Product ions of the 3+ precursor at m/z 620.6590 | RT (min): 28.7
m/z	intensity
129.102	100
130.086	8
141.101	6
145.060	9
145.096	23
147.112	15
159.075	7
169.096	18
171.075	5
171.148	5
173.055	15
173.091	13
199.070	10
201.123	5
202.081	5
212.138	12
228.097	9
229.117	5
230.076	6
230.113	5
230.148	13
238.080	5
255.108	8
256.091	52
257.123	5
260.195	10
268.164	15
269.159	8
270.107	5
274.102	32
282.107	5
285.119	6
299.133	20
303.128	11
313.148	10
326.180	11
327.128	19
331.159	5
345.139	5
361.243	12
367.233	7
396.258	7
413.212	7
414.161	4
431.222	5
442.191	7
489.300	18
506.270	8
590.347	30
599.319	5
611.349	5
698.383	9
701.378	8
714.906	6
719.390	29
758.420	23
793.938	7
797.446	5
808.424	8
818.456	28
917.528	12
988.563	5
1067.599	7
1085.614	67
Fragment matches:
147.11: y1
260.20: y2
361.24: y3
489.30: y5
590.35: y6
719.39: y7
818.46: y8
917.53: y9
988.56: y10
1085.61: y11
714.91: y15++
758.42: y16++
793.94: y17++
173.06: b2
274.10: b3
345.14: b4
129.10: y1-H2O
130.09: y1-NH3
701.38: y7-H2O
1067.60: y11-H2O
256.09: b3-H2O
327.13: b4-H2O
414.16: b5-H2O
145.06: a2
141.10: int PA-CO
145.10: int TA-CO
159.08: int AS
169.10: int PA
173.09: int TA
201.12: int VE-CO
202.08: int SGG
212.14: int TK-H2O
229.12: int VE
230.11: int TGA
230.15: int TK
268.16: int PAV
303.13: int SGGT
331.16: int TGAT
367.23: int PAVV
396.26: int KPAV
Peptide candidates:
  GDTASGGTKPAVVETGATIK, 99%
Error: -4.5 ppm
Cleavages seen: 14 of 19
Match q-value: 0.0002
Taxon: Nitrospira moscoviensis
Observed mass: 1858.955 Da

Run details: Origin (species): Nitrospira moscoviensis. Sample details: run type: fraction series; strain: M-1; genome: NZ_CP011801.1; material: cells; medium: NOB mineral salts medium with nitrite; setting: membrane bioreactor, steady state; extract: soluble protein fraction, high pH reversed-phase fractionated; fraction: high pH fraction 2. Protease: trypsin. Source instrument: Q Exactive.